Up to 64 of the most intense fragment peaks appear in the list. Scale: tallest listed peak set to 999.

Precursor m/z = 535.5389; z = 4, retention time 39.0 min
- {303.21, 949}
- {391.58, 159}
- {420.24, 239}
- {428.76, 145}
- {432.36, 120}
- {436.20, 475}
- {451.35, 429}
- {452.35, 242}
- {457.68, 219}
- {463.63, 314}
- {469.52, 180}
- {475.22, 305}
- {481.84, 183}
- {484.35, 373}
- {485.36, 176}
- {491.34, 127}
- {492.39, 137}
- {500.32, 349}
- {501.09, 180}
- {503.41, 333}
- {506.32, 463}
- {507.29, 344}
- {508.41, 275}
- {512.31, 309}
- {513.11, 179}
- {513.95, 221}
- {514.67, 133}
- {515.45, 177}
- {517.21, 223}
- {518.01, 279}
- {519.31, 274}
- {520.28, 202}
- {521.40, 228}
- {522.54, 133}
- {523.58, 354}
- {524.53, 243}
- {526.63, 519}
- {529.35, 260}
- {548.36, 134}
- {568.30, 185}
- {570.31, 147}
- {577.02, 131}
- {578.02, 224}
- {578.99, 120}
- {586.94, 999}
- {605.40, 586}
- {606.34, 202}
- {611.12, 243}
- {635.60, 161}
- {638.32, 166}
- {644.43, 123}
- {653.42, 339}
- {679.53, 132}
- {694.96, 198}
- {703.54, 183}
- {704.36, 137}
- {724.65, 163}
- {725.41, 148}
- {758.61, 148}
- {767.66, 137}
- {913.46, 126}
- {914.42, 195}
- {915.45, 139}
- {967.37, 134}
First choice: (tmtpro)-M(ox)ADSGGQPQLTQPGK(tmtpro) - almost certain
Modifications: a TMTpro tag on the N-terminus, oxidation on M1 and a TMTpro tag on K15; Theoretical neutral mass: 2138.1287 Da; Precursor error: -1.0 ppm; Cleavages seen: 7 of 14; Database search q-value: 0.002; Protein's organism: Homo sapiens; Order taken from the database: M1-D3, S4-G5, G6-Q7, P8-L10, T11-Q12
Fragment assignments: y1 = 451.35, y2 = 508.41, y3 = 605.40, y3^2 = 303.21, y8^2 = 586.94, y10^2 = 679.53, b3 = 638.32, b7^2 = 484.35, b10^2 = 653.42, y2-NH3 = 491.34, y3 M+1 = 606.34

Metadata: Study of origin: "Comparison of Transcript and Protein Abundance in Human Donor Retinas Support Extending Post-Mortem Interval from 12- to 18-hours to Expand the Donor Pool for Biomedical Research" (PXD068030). Source organism: Homo sapiens. Sample conditions: material: retina (macular punch inferior to fovea); mixed in multiplex: post-mortem interval 12 h and 18 h, 7 donors; fraction: high pH fraction 23% acetonitrile. Protease for the digest: trypsin. Tandem mass spectra were obtained on Orbitrap Eclipse by means of CID fragmentation. Low-resolution MS/MS; allow 0.5 m/z on fragment masses.